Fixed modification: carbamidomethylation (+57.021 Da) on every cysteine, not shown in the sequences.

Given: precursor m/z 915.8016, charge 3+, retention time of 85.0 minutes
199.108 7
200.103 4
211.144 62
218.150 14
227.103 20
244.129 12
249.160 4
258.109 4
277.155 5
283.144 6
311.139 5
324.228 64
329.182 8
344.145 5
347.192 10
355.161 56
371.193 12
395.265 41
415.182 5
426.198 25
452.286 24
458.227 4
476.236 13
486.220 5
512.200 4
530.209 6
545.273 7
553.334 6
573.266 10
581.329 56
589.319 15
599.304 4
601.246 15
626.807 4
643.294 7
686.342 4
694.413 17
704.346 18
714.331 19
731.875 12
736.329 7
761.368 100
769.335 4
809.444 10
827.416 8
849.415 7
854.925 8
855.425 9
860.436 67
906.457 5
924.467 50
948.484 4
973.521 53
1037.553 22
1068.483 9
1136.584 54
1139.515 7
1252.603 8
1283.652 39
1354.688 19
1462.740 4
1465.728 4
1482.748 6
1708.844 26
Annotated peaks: [(218.150, "y(2)+ +AK"), (347.192, "y(3)+ +E"), (476.236, "y(4)+ +E"), (589.319, "y(5)+ +I"), (704.346, "y(6)+ +D"), (761.368, "y(7)+ +G"), (860.436, "y(8)+ +V"), (973.521, "y(9)+ +L"), (1136.584, "y(10)+ +Y"), (1283.652, "y(11)+ +F"), (1354.688, "y(12)+ +A"), (1482.748, "y(13)+ +Q"), (1708.844, "y(15)+ +PE"), (854.925, "y(15)++"), (211.144, "b(2)+ +(+26)-AI"), (324.228, "b(3)+ +L"), (395.265, "b(4)+ +A"), (452.286, "b(5)+ +G"), (581.329, "b(6)+ +E"), (694.413, "b(7)+ +L"), (809.444, "b(8)+ +D"), (924.467, "b(9)+ +D"), (1037.553, "b(10)+ +L"), (1462.740, "b(14)+"), (329.182, "y(3)-H2O+"), (458.227, "y(4)-H2O+"), (686.342, "y(6)-H2O+"), (1465.728, "y(13)-NH3+"), (906.457, "b(9)-H2O+"), (553.334, "a(6)+"), (199.108, "internal-PE-CO"), (200.103, "internal-QA"), (227.103, "internal-PE"), (249.160, "internal-YL-CO"), (258.109, "internal-EQ"), (277.155, "internal-YL"), (283.144, "internal-FY-CO"), (311.139, "internal-FY"), (344.145, "internal-LDD"), (355.161, "internal-PEQ"), (371.193, "internal-LAGE"), (415.182, "internal-GELD"), (426.198, "internal-PEQA"), (573.266, "internal-PEQAF"), (736.329, "internal-PEQAFY"), (855.425, "y(15)++ iso1")]
Assignment: (+26)-AILAGELDDLPEQAFYLVGDIEEAK 90%
Mods: an acetaldehyde adduct on the N-terminus | Monoisotopic mass: 2744.3796 Da | Error: +1.2 ppm | Matched intensity: 88% | Bonds covered: 21 of 24 | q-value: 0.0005 | From protein: ATP synthase subunit beta (atpD, P26527) | Location: 450-474 | Measured neutral mass: 2744.383 Da | Residues whose order the peaks leave open: A1-I2, P11-E12, A24-K25

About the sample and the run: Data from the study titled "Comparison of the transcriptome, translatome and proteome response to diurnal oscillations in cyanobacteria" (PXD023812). Origin (species): Synechocystis sp. PCC 6803 substr. GT-I. Experimental condition: strain: PCC 6803 substrain GT-I; material: cells; medium: BG-11; setting: turbidostat photobioreactor, artificial day-night light regime, 7% CO2. Cleaved with trypsin. Measured on Q Exactive HF (HCD).